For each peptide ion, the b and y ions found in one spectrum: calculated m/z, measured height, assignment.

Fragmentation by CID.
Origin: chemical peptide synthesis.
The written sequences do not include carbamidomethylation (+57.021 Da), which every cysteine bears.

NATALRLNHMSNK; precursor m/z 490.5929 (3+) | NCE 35
(147.113 1) y1,
(174.598 1) y3^2,
(186.087 6) b2,
(240.118 1) y4^2,
(261.156 1) y2,
(287.135 1) b3,
(308.647 1) y5^2,
(314.182 1) b6^2,
(348.188 4) y3,
(358.172 3) b4,
(365.669 1) y6^2,
(370.724 1) b7^2,
(422.211 1) y7^2,
(427.746 1) b8^2,
(471.256 9) b5,
(479.228 78) y4,
(496.275 1) b9^2,
(500.261 2) y8^2,
(556.803 5) y9^2,
(561.795 1) b10^2,
(592.322 15) y10^2,
(605.311 2) b11^2,
(616.287 1) y5,
(627.357 1) b6,
(642.846 100) y11^2,
(662.333 3) b12^2,
(678.364 8) y12^2,
(730.330 1) y6,
(740.441 1) b7,
(843.414 1) y7,
(854.484 1) b8,
(991.543 1) b9,
(1112.599 1) y9

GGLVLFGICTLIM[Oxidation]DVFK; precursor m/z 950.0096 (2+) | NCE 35
(294.181 6) y2,
(327.203 5) b4,
(393.250 3) y3,
(440.287 11) b5,
(508.277 18) y4,
(571.783 1) y9^2,
(587.355 19) b6,
(628.325 1) y10^2,
(644.377 11) b7,
(655.312 33) y5,
(656.836 5) y11^2,
(730.370 7) y12^2,
(757.461 30) b8,
(768.396 41) y6,
(786.912 20) y13^2,
(881.480 18) y7,
(917.491 24) b9,
(921.499 4) y16^2,
(982.528 29) y8,
(1018.539 9) b10,
(1131.623 21) b11,
(1142.558 98) y9,
(1244.707 20) b12,
(1255.642 23) y10,
(1312.664 100) y11,
(1391.743 16) b13,
(1459.732 54) y12,
(1506.770 4) b14,
(1572.816 16) y13,
(1605.838 19) b15,
(1671.885 1) y14,
(1752.906 8) b16,
(1784.969 1) y15

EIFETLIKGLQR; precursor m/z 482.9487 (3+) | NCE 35
(152.092 1) y2^2,
(175.119 1) y1,
(208.634 1) y3^2,
(237.145 1) y4^2,
(243.134 2) b2,
(301.193 34) y5^2,
(303.178 10) y2,
(357.735 12) y6^2,
(390.202 1) b3,
(414.277 34) y7^2,
(416.262 5) y3,
(464.801 93) y8^2,
(473.283 36) y4,
(516.292 1) b9^2,
(519.245 1) b4,
(529.322 84) y9^2,
(572.834 1) b10^2,
(601.378 1) y5,
(602.856 100) y10^2,
(620.293 1) b5,
(636.864 1) b11^2,
(659.398 1) y11^2,
(714.462 1) y6,
(733.377 1) b6,
(827.546 1) y7,
(846.461 1) b7,
(928.594 1) y8

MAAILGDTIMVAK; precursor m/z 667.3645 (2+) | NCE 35
(203.085 2) b2,
(218.150 4) y2,
(274.122 15) b3,
(317.218 4) y3,
(387.206 24) b4,
(389.212 1) y7^2,
(448.259 10) y4,
(474.265 1) y9^2,
(500.290 33) b5,
(557.312 8) b6,
(561.343 4) y5,
(566.326 5) y11^2,
(601.844 3) y12^2,
(662.391 2) y6,
(672.339 1) b7,
(773.386 3) b8,
(777.417 12) y7,
(834.439 100) y8,
(886.470 7) b9,
(947.523 69) y9,
(1017.511 5) b10,
(1060.607 9) y10,
(1116.579 12) b11,
(1131.644 6) y11,
(1187.616 5) b12,
(1202.681 1) y12

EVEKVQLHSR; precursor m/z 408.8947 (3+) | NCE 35
(175.119 1) y1,
(200.109 5) y3^2,
(229.118 9) b2,
(256.651 2) y4^2,
(262.151 10) y2,
(320.680 7) y5^2,
(357.195 1) b6^2,
(358.161 1) b3,
(370.214 10) y6^2,
(399.210 16) y3,
(434.262 43) y7^2,
(482.267 11) b8^2,
(486.256 1) b4,
(498.783 100) y8^2,
(512.294 12) y4,
(548.317 2) y9^2,
(585.324 3) b5,
(640.353 1) y5,
(713.383 1) b6,
(739.421 1) y6

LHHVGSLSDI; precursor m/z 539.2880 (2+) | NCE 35
(247.129 7) y2,
(251.150 5) b2,
(316.169 2) b6^2,
(334.161 5) y3,
(372.711 5) b7^2,
(388.209 7) b3,
(416.227 10) b8^2,
(447.245 3) y4,
(473.741 100) b9^2,
(482.746 14) y9^2,
(487.278 9) b4,
(534.277 1) y5,
(544.299 1) b5,
(591.298 3) y6,
(631.331 4) b6,
(690.367 3) y7,
(744.415 11) b7,
(827.426 5) y8,
(831.447 9) b8,
(946.474 6) b9,
(964.485 1) y9

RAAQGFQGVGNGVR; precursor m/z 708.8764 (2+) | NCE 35
(228.146 6) b2,
(274.187 2) y2,
(299.183 9) b3,
(331.209 15) y3,
(380.198 3) b7^2,
(408.709 12) b8^2,
(427.241 19) b4,
(445.252 56) y4,
(458.243 4) b9^2,
(467.249 19) y9^2,
(484.263 19) b5,
(486.754 7) b10^2,
(502.273 41) y5,
(543.776 13) b11^2,
(572.286 69) b12^2,
(595.307 17) y12^2,
(601.342 22) y6,
(621.821 67) b13^2,
(630.826 18) y13^2,
(631.331 36) b6,
(658.363 42) y7,
(759.390 51) b7,
(786.422 17) y8,
(816.411 28) b8,
(915.480 86) b9,
(933.490 22) y9,
(972.501 43) b10,
(990.512 52) y10,
(1086.544 43) b11,
(1118.570 13) y11,
(1143.565 25) b12,
(1189.607 41) y12,
(1242.634 100) b13,
(1260.644 68) y13

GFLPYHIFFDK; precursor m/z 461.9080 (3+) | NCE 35
(147.113 1) y1,
(205.097 14) b2,
(205.108 14) y3^2,
(262.140 1) y2,
(278.642 1) y4^2,
(318.181 13) b3,
(335.184 1) y5^2,
(358.182 1) b6^2,
(403.713 1) y6^2,
(409.208 1) y3,
(415.234 1) b4,
(485.245 1) y7^2,
(488.258 1) b8^2,
(533.771 100) y8^2,
(556.277 1) y4,
(561.792 1) b9^2,
(578.297 1) b5,
(590.313 99) y9^2,
(619.306 1) b10^2,
(663.848 1) y10^2,
(669.361 1) y5,
(715.356 1) b6,
(806.420 1) y6,
(828.440 1) b7,
(969.483 1) y7,
(975.509 1) b8,
(1066.536 1) y8

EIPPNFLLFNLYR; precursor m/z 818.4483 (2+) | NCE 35
(243.134 1) b2,
(338.182 1) y2,
(340.187 1) b3,
(413.235 1) y6^2,
(437.239 1) b4,
(451.266 1) y3,
(543.311 1) y8^2,
(551.282 1) b5,
(565.309 1) y4,
(600.332 1) y9^2,
(648.859 1) y10^2,
(697.385 100) y11^2,
(698.351 14) b6,
(712.378 2) y5,
(753.927 1) y12^2,
(811.435 1) b7,
(825.462 2) y6,
(924.519 1) b8,
(938.546 1) y7,
(1071.587 1) b9,
(1085.614 1) y8,
(1185.630 1) b10,
(1199.657 1) y9,
(1296.710 1) y10,
(1298.714 1) b11,
(1393.763 1) y11,
(1461.778 1) b12